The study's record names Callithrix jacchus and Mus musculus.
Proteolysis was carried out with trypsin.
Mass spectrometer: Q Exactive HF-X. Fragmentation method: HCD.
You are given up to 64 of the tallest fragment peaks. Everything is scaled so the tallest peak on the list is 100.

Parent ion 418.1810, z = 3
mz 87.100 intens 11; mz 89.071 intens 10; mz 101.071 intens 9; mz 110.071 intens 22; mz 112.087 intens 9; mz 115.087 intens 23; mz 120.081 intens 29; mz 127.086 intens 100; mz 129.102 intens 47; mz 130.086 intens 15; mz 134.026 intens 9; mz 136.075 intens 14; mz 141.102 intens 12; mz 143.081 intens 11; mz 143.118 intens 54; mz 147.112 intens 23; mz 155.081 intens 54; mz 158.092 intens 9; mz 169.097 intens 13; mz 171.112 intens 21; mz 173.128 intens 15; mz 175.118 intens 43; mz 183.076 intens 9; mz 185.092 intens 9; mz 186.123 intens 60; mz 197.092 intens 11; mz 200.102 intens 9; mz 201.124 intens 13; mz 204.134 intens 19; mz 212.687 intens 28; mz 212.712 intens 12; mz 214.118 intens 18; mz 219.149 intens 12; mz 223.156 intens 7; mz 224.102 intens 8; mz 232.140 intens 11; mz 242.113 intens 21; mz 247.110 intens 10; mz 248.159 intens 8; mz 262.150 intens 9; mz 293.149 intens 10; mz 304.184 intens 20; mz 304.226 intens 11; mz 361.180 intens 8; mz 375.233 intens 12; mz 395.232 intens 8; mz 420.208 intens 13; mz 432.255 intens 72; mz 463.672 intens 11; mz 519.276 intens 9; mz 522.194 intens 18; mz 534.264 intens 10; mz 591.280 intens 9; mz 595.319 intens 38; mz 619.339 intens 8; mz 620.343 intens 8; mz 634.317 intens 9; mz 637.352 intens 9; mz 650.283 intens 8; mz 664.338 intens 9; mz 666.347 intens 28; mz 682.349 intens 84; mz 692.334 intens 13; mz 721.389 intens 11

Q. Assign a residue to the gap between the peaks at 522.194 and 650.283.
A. Between the peaks lies a gap of 128.089, matching lysine (K), for which the residue mass is 128.095.

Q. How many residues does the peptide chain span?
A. The peptide is 10 residues long.

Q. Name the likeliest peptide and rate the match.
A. NVIC[+58.0055]DKC[+58.0055]EGR (confident)

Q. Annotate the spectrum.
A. 175.118 y1, 232.140 y2, 361.180 y3, 522.194 y4, 650.283 y5, 463.672 y7(2+), 214.118 b2, 158.092 y1-17, 197.092 b2-17, 186.123 a2, 112.087 immonium R-17
Likely co-fragmented peptide: GPSYGLSR/2 at m/z 418.72, with 155.081 b2, 242.113 b3, 262.150 y2, 375.233 y3, 432.255 y4, 595.319 y5, 682.349 y6